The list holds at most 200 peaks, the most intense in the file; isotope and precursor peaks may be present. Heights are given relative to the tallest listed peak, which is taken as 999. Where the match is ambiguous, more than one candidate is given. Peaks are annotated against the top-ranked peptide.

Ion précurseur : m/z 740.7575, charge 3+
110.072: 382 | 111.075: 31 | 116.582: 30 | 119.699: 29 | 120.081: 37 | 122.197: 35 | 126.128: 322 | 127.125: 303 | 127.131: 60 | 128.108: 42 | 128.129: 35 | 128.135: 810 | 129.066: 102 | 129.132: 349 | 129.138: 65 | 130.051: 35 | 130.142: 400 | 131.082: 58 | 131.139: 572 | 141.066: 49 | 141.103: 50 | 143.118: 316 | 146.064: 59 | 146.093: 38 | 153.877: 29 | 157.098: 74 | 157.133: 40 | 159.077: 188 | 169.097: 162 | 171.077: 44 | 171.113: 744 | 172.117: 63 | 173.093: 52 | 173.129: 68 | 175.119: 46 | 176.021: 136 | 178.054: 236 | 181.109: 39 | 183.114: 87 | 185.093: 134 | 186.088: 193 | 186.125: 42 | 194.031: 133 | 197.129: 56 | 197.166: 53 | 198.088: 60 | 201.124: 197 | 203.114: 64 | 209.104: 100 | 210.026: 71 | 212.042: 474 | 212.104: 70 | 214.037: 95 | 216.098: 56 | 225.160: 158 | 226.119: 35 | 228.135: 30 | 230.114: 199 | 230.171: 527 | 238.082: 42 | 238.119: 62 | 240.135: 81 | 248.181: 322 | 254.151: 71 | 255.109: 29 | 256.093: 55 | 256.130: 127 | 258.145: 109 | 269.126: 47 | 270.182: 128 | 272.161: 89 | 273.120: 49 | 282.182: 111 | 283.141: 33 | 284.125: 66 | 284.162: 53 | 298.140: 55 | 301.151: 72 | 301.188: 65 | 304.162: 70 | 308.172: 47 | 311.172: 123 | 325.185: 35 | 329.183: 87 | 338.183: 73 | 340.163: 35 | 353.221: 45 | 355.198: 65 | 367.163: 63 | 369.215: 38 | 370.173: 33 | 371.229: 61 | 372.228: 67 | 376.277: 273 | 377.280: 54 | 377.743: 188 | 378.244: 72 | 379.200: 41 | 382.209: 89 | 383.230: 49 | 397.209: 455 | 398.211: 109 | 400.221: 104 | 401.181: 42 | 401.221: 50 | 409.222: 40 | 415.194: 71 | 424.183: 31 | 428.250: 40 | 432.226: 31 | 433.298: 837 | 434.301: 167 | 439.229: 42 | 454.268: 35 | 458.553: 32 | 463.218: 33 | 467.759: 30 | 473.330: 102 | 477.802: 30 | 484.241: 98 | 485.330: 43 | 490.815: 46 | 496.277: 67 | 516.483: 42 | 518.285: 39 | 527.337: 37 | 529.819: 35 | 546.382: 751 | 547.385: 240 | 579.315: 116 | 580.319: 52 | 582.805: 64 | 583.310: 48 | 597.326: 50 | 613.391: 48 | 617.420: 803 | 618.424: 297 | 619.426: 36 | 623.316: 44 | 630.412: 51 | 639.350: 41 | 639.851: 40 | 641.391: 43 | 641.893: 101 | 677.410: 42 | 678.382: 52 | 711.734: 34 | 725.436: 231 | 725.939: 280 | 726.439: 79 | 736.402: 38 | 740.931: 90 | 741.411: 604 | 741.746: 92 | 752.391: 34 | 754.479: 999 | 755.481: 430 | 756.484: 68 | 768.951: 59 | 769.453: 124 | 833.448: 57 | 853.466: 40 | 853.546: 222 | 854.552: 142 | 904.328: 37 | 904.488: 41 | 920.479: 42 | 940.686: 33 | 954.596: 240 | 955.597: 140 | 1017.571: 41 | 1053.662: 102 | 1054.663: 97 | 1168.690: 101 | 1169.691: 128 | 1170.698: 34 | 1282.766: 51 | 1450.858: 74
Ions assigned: 110.072 is immonium H, 111.075 is immonium H isotope, 126.128 is reporter ion, 127.125 is reporter ion, 127.131 is reporter ion, 128.129 is reporter ion, 128.135 is reporter ion, 129.066 is internal-GA, 129.132 is reporter ion, 129.138 is reporter ion, 130.142 is reporter ion, 131.082 is internal-TG-CO, 131.139 is reporter ion, 141.066 is internal-TG-H2O, 141.103 is internal-PA-CO, 143.118 is a(2), 157.098 is internal-SP-CO, 159.077 is internal-TG, 169.097 is internal-PA, 171.113 is b(2), 172.117 is b(2) isotope, 173.129 is internal-VT-CO, 181.109 is internal-HA-CO, 183.114 is internal-VT-H2O, 185.093 is internal-SP, 186.088 is internal-GQ, 198.088 is internal-QS-H2O, 201.124 is internal-VT, 209.104 is internal-HA, 212.104 is internal-TGA-H2O, 216.098 is internal-QS, 230.114 is internal-TGA, 230.171 is intact tag, 238.119 is internal-SPA-H2O, 240.135 is internal-VTG-H2O, 254.151 is internal-AVT-H2O, 255.109 is internal-GQS-H2O, 256.130 is internal-SPA, 258.145 is internal-VTG, 270.182 is b(3), 272.161 is internal-AVT, 273.120 is internal-GQS, 282.182 is internal-PAL, 308.172 is internal-VHA, 329.183 is internal-AVTG, 338.183 is internal-TVH, 353.221 is b(4)-H2O, 369.215 is internal-SPAL, 370.173 is internal-GQSP, 371.229 is b(4), 376.277 is y(1), 377.280 is y(1) isotope, 377.743 is y(5) 2+, 378.244 is y(5) 2+ isotope, 397.209 is internal-PALD, 398.211 is internal-PALD isotope, 409.222 is internal-TVHA, 428.250 is b(5), 433.298 is y(2), 434.301 is y(2) isotope, 477.802 is y(7) 2+, 496.277 is internal-PALDV, 527.337 is y(8) 2+, 546.382 is y(3), 547.385 is y(3) isotope, 597.326 is internal-PALDVT, 617.420 is y(4), 618.424 is y(4) isotope, 619.426 is y(4) 2nd isotope, 641.391 is y(10) 2+, 725.436 is y(12) 2+, 725.939 is y(12) 2+ isotope, 726.439 is y(12) 2+ 2nd isotope, 754.479 is y(5), 755.481 is y(5) isotope, 756.484 is y(5) 2nd isotope, 768.951 is y(13) 2+, 853.546 is y(6), 854.552 is y(6) isotope, 954.596 is y(7), 955.597 is y(7) isotope, 1053.662 is y(8), 1054.663 is y(8) isotope, 1168.690 is y(9), 1169.691 is y(9) isotope, 1170.698 is y(9) 2nd isotope
Candidates:
1. VAVTGAGQSPALDVTVHAIGK(tmt) - 0.99
PTMs: a TMT 6/10/11-plex tag on K21
Calculated mass: 2219.2477 Da
Share of listed intensity explained: 71%
Bond coverage: 16 of 20

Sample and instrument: Digested with trypsin.